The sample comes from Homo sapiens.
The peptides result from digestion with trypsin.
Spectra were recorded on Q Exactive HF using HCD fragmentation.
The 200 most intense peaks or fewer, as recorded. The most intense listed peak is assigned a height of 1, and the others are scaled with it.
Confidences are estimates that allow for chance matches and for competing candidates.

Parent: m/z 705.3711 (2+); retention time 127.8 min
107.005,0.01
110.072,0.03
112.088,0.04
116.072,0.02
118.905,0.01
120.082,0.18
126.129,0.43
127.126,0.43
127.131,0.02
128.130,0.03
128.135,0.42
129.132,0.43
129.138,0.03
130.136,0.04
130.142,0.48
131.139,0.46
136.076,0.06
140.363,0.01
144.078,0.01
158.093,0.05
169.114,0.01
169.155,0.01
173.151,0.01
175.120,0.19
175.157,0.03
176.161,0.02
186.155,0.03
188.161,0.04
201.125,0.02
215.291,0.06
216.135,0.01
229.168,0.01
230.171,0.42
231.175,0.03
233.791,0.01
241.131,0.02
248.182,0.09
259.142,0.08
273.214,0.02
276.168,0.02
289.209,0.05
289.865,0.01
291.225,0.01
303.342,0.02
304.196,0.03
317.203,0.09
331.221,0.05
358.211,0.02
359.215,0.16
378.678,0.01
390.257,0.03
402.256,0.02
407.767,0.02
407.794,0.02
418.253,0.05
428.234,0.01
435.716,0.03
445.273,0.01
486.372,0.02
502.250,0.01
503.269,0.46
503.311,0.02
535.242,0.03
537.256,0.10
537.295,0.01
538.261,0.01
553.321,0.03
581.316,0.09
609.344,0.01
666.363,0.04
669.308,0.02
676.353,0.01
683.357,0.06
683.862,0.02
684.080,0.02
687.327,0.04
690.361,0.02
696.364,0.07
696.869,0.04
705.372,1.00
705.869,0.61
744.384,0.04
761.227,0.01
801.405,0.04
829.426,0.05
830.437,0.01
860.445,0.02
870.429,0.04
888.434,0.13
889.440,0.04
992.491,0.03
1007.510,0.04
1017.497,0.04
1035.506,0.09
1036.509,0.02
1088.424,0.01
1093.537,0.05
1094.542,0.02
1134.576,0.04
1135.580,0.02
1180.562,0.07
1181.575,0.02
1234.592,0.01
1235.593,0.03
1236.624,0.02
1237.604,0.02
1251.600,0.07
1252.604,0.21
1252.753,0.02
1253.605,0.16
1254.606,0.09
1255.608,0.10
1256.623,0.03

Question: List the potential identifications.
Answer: (+229.16)-STYYGSFVTR
Probability correct: 0.99

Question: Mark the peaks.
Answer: 112.088 imm. R-NH3, 120.082 imm. F, 126.129 tag reporter, 127.126 tag reporter, 127.131 tag reporter, 128.130 tag reporter, 128.135 tag reporter, 129.132 tag reporter, 129.138 tag reporter, 130.136 tag reporter, 130.142 tag reporter, 131.139 tag reporter, 136.076 imm. Y, 158.093 y1-NH3, 175.120 y1, 230.171 cleaved tag, 231.175 cleaved tag isotope, 259.142 y2-NH3, 276.168 y2, 289.209 a1, 317.203 b1, 358.211 y3-NH3, 390.257 a2, 418.253 b2, 553.321 a3, 581.316 b3, 609.344 y5, 666.363 y6, 696.364 parent-H2O^2+, 696.869 parent-H2O^2+ isotope, 705.372 parent^2+, 705.869 parent^2+ isotope, 744.384 b4, 801.405 b5, 829.426 y7, 830.437 y7 isotope, 860.445 a6, 870.429 b6-H2O, 888.434 b6, 889.440 b6 isotope, 992.491 y8, 1007.510 a7, 1017.497 b7-H2O, 1035.506 b7, 1036.509 b7 isotope, 1093.537 y9, 1094.542 y9 isotope, 1134.576 b8, 1135.580 b8 isotope

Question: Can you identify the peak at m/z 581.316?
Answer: The peak at m/z 581.316 is the ion b3, which here means the first 3 residues (STY), charge 1+.